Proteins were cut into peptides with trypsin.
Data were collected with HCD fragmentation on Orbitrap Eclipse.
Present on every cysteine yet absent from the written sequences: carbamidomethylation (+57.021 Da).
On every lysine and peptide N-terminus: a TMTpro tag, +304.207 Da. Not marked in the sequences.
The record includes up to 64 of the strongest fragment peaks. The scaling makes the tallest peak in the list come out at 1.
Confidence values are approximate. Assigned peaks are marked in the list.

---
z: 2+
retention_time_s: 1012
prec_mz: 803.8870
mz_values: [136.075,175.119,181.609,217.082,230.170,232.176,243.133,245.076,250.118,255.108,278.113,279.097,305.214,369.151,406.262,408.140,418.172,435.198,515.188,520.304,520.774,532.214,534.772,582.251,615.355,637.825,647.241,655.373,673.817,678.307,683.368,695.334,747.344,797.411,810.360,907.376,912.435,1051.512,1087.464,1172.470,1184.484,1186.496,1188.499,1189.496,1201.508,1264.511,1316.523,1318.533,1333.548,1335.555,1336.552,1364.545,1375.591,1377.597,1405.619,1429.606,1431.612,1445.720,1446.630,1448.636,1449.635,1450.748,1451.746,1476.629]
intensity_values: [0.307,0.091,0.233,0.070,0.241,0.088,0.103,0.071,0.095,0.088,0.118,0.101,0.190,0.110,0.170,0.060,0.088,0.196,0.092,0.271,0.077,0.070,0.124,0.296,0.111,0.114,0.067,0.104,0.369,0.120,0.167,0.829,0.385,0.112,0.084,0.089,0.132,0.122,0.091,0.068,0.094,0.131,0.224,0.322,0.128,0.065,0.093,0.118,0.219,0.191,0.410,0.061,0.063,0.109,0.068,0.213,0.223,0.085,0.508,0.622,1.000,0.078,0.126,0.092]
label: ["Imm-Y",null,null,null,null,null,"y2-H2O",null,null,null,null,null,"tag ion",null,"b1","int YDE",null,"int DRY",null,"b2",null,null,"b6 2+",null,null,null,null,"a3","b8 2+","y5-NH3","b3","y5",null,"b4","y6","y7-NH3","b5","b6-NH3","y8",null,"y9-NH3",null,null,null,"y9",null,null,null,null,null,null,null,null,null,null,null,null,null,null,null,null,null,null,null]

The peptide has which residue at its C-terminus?
Leucine or isoleucine, symbol L/I.

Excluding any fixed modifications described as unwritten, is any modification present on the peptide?
The answer is no.

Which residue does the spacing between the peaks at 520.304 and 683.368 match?
For a gap of 163.064, the match is tyrosine (Y), with residue mass 163.063.

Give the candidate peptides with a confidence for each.
- TNYNDRYDEI - secure, 99%

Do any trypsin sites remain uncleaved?
Yes: after R6 (1 in all).